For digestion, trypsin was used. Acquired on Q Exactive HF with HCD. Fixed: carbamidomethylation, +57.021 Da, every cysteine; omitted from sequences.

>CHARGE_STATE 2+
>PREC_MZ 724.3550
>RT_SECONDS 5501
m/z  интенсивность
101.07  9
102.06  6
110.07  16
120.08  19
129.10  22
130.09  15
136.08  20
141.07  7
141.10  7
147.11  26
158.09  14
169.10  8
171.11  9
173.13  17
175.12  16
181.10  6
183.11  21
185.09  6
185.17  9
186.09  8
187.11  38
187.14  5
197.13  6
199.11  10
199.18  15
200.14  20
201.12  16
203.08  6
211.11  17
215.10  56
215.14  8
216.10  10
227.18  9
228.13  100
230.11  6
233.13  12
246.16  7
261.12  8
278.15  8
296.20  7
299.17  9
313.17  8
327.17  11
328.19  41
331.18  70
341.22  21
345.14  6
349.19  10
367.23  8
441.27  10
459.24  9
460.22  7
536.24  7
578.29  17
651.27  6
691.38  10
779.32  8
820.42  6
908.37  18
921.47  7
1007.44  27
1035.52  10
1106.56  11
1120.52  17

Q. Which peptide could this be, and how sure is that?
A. DVIIVEQDEEMK
How sure: 0.99
Could also be: n/a

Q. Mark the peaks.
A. {"101.07": "immonium Q", "102.06": "immonium E", "129.10": "y1-H2O+", "130.09": "y1-NH3+", "147.11": "y1+", "187.11": "a2+", "215.10": "b2+", "261.12": "y2-NH3+", "278.15": "y2+", "328.19": "b3+", "536.24": "y4+", "651.27": "y5+", "779.32": "y6+", "908.37": "y7+", "1007.44": "y8+", "1120.52": "y9+"}

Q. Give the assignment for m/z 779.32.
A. The peak at m/z 779.32 is y6+: the last 6 residues (QDEEMK), charge 1+.

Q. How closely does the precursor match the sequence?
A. Referenced to the computed m/z of 724.3529, the error is +2.9 ppm.

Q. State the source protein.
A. UDP-glucuronosyltransferase (ugt-26, H2KYQ0, Caenorhabditis elegans), residues 75 to 86.

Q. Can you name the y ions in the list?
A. y1, y2, y4, y5, y6, y7, y8 and y9.